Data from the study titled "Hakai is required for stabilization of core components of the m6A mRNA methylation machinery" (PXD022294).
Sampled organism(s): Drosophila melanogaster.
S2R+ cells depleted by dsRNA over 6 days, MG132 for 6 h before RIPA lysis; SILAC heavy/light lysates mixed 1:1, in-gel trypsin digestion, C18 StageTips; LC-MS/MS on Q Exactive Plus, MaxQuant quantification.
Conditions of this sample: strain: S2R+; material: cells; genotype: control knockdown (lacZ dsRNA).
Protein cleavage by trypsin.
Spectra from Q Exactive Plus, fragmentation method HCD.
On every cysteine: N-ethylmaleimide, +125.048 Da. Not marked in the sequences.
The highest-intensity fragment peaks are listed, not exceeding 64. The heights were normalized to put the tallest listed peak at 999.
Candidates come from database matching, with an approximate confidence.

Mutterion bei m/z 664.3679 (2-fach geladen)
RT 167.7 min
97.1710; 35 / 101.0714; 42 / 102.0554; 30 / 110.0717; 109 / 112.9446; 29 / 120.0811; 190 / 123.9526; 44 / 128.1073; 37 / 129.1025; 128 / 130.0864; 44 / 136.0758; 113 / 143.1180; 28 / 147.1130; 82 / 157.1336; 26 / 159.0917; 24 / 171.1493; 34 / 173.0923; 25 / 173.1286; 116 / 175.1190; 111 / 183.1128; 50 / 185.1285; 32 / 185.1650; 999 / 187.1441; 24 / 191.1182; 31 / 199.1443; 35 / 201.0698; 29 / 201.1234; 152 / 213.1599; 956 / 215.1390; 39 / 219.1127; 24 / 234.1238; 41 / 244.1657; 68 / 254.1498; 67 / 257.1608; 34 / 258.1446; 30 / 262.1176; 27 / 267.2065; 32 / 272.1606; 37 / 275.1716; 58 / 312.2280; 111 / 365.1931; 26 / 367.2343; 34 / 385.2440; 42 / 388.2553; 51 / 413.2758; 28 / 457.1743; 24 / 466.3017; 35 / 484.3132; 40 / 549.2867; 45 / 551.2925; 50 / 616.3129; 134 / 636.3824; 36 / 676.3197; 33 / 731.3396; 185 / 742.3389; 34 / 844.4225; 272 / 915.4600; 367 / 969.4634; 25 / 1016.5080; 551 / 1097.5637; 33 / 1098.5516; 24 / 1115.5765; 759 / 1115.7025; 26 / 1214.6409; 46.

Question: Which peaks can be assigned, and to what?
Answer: y1 +K at 147.1130, y2 +Q at 275.1716, y3 +L at 388.2553, y4 +C at 616.3129, y5 +D at 731.3396, y6 +L at 844.4225, y7 +A at 915.4600, y8 +T at 1016.5080, y9 +V at 1115.5765, y10 +V at 1214.6409, b2 +IV at 213.1599, b3 +V at 312.2280, b4 +T at 413.2758, b5 +A at 484.3132, y1-H2O at 129.1025, y1-NH3 at 130.0864, y2-H2O at 257.1608, y2-NH3 at 258.1446, y9-H2O at 1097.5637, y9-NH3 at 1098.5516, y9-H2O^2+ at 549.2867, b5-H2O at 466.3017, a2 at 185.1650, internal AL-CO at 157.1336, internal VV-CO at 171.1493, internal TA at 173.0923, internal VT-CO at 173.1286, internal VT-H2O at 183.1128, internal AL at 185.1285, internal VV at 199.1443, internal VT at 201.1234, internal VTA-H2O at 254.1498, internal VTA at 272.1606, internal VTAL at 385.2440, internal LDC at 457.1743, imm(Q) at 101.0714

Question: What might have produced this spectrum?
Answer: IVVTALDCLQK (prob. 0.99)

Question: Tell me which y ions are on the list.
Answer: y1, y2, y3, y4, y5, y6, y7, y8, y9 and y10.

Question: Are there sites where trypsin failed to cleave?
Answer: No missed cleavages.

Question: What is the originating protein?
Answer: LD29171p (Sec71, Q9VJW1), residues 97 to 107.